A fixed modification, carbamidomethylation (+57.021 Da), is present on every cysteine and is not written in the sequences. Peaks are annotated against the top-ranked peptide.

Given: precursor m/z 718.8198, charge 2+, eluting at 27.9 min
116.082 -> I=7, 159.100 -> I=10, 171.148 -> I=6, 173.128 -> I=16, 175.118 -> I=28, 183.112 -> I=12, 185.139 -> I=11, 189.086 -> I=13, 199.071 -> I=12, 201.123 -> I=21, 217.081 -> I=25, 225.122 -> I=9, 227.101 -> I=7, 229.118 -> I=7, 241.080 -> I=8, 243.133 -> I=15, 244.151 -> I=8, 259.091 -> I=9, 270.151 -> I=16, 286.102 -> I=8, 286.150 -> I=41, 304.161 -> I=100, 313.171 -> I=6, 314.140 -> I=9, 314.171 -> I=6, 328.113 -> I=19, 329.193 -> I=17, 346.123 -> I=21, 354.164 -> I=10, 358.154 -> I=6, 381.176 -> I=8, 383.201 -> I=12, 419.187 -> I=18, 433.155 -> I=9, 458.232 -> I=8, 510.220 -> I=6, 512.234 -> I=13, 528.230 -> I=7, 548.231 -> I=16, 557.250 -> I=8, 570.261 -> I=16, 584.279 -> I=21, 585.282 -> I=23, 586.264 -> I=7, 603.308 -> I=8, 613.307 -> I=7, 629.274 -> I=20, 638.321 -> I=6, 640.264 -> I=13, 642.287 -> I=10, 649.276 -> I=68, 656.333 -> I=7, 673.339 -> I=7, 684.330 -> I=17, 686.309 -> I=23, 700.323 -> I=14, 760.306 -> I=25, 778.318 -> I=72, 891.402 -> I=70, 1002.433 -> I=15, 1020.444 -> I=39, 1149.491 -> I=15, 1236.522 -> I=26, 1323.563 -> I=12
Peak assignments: 175.118 is y1, 304.161 is y2, 419.187 is y3, 548.231 is y4, 649.276 is y5, 778.318 is y6, 891.402 is y7, 1020.444 is y8, 1149.491 is y9, 1236.522 is y10, 201.123 is b2, 286.150 is y2-H2O, 760.306 is y6-H2O, 1002.433 is y8-H2O, 183.112 is b2-H2O, 528.230 is b5-H2O, 173.128 is a2, 189.086 is SE-CO internal, 199.071 is SE-H2O internal, 217.081 is SE internal, 225.122 is EL-H2O internal, 241.080 is EE-H2O internal, 243.133 is EL internal, 259.091 is EE internal, 328.113 is SEE-H2O internal, 346.123 is SEE internal, 433.155 is SSEE internal
Candidates, best first:
- LSSEELETEDER, secure, 99%
Mods: none
Explained intensity: 65%
Bonds covered: 10 of 11
Protein match: Ectoderm-neural cortex protein 1 (ENC1, O14682)
Neutral mass: 1435.625 Da
Residues the ladder does not order: L1-S2

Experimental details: The sample analysed here came from Homo sapiens. Fragmentation method: HCD.